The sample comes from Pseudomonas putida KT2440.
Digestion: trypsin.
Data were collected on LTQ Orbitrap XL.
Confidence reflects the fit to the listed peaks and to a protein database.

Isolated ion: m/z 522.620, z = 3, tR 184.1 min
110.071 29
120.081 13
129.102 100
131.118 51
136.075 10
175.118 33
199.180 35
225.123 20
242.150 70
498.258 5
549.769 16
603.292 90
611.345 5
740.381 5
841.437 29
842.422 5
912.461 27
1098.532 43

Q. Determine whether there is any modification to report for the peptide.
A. None.

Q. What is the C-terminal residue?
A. Arginine, i.e. R.

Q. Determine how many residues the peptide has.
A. It contains 13 residues.

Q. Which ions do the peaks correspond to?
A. 242.150 (b2); 1098.532 (y9); 175.118 (y1); 841.437 (y6); 110.071 (H immonium); 912.461 (y7); 225.123 (b2-17); 549.769 (y9^2); 740.381 (y5); 498.258 (y3); 611.345 (y4)

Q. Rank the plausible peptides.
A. LQLIDAATELHWR
Estimated probability: 0.99

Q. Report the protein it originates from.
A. 4-alpha-glucanotransferase (malQ, Q88FN7), residues 572 to 584.

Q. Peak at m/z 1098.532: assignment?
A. m/z 1098.532 is labelled y9, which refers to the last 9 residues (DAATELHWR), charge 1+.